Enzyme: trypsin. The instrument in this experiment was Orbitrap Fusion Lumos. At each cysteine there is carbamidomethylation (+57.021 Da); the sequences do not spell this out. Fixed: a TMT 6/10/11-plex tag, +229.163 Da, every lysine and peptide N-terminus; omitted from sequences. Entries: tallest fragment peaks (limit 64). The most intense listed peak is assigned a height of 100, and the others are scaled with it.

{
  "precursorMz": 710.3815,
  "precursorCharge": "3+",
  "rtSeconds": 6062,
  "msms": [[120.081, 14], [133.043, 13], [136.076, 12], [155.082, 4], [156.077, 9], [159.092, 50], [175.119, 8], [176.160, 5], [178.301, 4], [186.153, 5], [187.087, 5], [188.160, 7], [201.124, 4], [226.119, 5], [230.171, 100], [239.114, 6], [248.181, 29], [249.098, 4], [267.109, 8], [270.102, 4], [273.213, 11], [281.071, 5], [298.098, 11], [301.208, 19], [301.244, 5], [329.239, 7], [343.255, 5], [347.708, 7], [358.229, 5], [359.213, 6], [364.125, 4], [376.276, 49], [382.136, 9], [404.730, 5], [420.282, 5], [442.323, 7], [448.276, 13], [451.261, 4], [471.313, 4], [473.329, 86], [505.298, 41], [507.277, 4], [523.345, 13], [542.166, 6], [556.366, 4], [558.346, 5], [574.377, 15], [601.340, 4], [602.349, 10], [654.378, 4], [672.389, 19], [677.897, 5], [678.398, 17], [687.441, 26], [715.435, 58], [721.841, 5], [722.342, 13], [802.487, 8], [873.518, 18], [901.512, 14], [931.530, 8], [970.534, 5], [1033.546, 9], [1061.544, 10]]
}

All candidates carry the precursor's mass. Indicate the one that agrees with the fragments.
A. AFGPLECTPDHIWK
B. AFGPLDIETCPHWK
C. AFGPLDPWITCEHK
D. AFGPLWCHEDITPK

Answer: D
Totals of matched b and y ions: 6 for A, 6 for B, 6 for C and 13 for D.

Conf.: 99%
Peaks accounted for: Imm-F 120.081, Imm-C(cam) 133.043, internal GP 155.082, Imm-W 159.092, tag ion 230.171, internal HE-28 239.114, internal HE-18 249.098, internal HE 267.109, internal CH-28 270.102, a1 273.213, internal CH 298.098, b1 301.208, internal HED-18 364.125, y1 376.276, internal HED 382.136, a2 420.282, b2 448.276, y2 473.329, b3 505.298, internal CHED 542.166, y3-18 556.366, y3 574.377, b4 602.349, a5 687.441, b5 715.435, b10^2 721.841, y5 802.487, a6 873.518, b6 901.512, y6 931.530, a7 1033.546, b7 1061.544